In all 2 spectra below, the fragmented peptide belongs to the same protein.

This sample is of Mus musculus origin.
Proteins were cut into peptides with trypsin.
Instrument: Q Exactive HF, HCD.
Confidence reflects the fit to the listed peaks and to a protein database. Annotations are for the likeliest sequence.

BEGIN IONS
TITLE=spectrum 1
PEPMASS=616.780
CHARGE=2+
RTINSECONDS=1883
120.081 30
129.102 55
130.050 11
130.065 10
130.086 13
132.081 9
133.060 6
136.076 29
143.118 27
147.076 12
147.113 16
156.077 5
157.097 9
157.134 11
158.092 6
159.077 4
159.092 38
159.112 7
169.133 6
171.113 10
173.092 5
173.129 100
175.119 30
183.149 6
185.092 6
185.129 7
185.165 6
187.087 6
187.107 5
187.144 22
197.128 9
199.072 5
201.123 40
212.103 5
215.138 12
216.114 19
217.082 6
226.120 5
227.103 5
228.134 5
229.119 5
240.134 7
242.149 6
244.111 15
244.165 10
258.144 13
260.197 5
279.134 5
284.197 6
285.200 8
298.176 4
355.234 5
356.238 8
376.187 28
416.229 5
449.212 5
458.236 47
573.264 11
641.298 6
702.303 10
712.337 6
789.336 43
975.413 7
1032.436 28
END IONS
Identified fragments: y1 +R 175.119, y4 +GPE 458.236, y5 +D 573.264, y6 +E 702.303, y7 +S 789.336, y8 +W 975.413, y9 +G 1032.436, b2 +SL 201.123, b3 +G 258.144, y1-NH3 158.092, b3-H2O 240.134, a2 173.129, int. LG-CO 143.118, int. LG 171.113, int. SE-H2O 199.072, int. SE 217.082, int. PE 227.103, imm. W 159.092
Sequence: SLGWSEDGPER
Match confidence: 99%

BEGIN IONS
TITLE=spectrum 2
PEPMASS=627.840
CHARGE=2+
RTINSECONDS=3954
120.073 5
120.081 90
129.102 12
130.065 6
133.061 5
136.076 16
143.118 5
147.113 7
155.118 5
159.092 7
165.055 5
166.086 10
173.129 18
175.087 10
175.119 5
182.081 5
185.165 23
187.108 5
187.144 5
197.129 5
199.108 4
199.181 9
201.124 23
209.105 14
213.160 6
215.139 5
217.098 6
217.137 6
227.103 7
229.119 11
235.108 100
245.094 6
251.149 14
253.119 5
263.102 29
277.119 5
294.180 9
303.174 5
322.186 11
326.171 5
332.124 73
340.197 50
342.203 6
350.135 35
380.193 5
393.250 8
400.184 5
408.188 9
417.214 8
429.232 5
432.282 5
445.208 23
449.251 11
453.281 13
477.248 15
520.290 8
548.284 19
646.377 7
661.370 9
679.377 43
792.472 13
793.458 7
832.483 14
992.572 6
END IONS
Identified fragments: y3 +HAL 340.197, y4 +L 453.281, y6 +PE 679.377, y9 +SLL 992.572, b2 +DF 263.102, b3 +S 350.135, y3-H2O 322.186, y6-H2O 661.370, b2-H2O 245.094, b3-H2O 332.124, b4-H2O 445.208, a2 235.108, int. SL-CO 173.129, int. PE-CO 199.108, int. SL 201.124, int. HA 209.105, int. PE 227.103, int. LH 251.149, int. ELH 380.193, int. PELH 477.248, int. PELHA 548.284, imm. F 120.081
Sequence: DFSLLPELHAL
Match confidence: 99%

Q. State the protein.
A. Peroxisomal acyl-coenzyme A oxidase 2 (Acox2, Q9QXD1).

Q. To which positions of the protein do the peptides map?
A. SLGWSEDGPER (93-103), DFSLLPELHAL (379-389).

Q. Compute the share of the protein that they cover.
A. covered=22; length=681 residues; coverage=3%